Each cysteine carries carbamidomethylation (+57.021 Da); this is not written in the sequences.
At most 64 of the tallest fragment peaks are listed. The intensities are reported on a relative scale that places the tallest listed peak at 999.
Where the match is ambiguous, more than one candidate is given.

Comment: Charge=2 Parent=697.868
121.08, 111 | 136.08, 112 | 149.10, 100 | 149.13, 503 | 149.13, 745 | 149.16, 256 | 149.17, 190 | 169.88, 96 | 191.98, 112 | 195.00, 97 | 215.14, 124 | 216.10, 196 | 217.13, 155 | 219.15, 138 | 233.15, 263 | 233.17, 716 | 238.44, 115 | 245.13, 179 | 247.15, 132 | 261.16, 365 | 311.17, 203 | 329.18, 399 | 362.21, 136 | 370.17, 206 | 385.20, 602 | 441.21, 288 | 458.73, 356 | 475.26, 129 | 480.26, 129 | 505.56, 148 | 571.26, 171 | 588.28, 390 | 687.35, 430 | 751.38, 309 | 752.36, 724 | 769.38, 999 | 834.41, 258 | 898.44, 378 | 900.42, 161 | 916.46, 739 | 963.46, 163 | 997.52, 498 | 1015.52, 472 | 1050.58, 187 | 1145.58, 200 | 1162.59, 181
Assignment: QSLPASNAFVFIT
Chance of being right: 0.99
Elemental formula: C65H99N15O19 | Calculated mass: 1393.7242 Da | Matched intensity: 59% | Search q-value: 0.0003 | Protein: Retinol dehydrogenase 5 (RDH5, Q92781) | Location: 22-34 | Organism: Homo sapiens | Cleavage: one end was not made by the enzyme | Residues whose order the peaks leave open: Q1-S2, P4-A8, I12-T13
Explained peaks:
ion	m/z
y2-H2O	215.14
b2	216.10
FV-CO internal	219.15
y2	233.15
FI-CO internal	233.17
FV internal	247.15
FI internal	261.16
b3-H2O	311.17
b3	329.18
y3-H2O	362.21
PASN internal	370.17
PASNA internal	441.21
PASNAF internal	588.28
b8-H2O	751.38
b8-NH3	752.36
b8	769.38
b9-H2O	898.44
b9	916.46
b10-H2O	997.52
b10	1015.52
b11-NH3	1145.58
b11	1162.59

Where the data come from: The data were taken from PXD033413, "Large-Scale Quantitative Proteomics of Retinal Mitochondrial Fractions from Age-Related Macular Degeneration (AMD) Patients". The specimen is from Homo sapiens. RPE pellets freeze/thawed, differential centrifugation to organelle-enriched fraction; surfactant cocktail extraction, precipitation, on-pellet tryptic digestion; nano-LC (65 cm C18, 180 min) Orbitrap Fusion Lumos DDA, HCD, 240k MS1 (IonStar label-free). enzyme=trypsin. Data were collected on Orbitrap Fusion Lumos.